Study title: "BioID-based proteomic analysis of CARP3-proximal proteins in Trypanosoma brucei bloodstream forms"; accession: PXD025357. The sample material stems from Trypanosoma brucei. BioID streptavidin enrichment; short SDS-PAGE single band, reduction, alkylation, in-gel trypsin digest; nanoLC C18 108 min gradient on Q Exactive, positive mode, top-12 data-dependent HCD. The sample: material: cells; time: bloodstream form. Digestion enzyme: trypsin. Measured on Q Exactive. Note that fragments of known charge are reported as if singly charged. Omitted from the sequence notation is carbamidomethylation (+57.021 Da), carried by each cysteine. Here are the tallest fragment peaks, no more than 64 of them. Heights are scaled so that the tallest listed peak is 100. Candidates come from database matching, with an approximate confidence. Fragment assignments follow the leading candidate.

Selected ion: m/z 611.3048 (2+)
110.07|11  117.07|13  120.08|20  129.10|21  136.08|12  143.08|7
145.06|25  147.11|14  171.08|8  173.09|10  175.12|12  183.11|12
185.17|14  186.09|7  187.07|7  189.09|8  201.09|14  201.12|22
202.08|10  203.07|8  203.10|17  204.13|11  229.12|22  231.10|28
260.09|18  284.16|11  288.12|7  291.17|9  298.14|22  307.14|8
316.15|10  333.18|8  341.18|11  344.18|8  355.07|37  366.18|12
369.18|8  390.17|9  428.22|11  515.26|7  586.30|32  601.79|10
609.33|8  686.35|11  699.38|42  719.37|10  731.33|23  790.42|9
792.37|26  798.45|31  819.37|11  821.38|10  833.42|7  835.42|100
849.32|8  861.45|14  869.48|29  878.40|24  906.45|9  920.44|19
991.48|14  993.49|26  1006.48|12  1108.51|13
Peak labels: y1-18 at 129.10 | immonium Y at 136.08 | y1 at 147.11 | a2 at 201.12 | y2 at 204.13 | b2 at 229.12 | b3-18 at 298.14 | b3 at 316.15 | y3 at 333.18 | b4-18 at 369.18 | int(PEY) at 390.17 | y5 at 609.33 | y7 at 835.42 | y8 at 906.45 | y9 at 993.49 | y10 at 1108.51
Candidate: LDSAPEYIEGK
Estimated confidence: almost certain
PTMs: none | Calculated monoisotopic mass: 1220.5925 Da | Precursor error: +2.1 ppm | Matched intensity: 31% | Bonds covered: 8 of 10 | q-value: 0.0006 | From protein: Intraflagellar transport protein 56 homolog (PIFTC3, Q57ZL2) | Protein positions: 492-502 | Measured neutral mass: 1220.595 Da | Stretches of unproven order: P5-E6, Y7-I8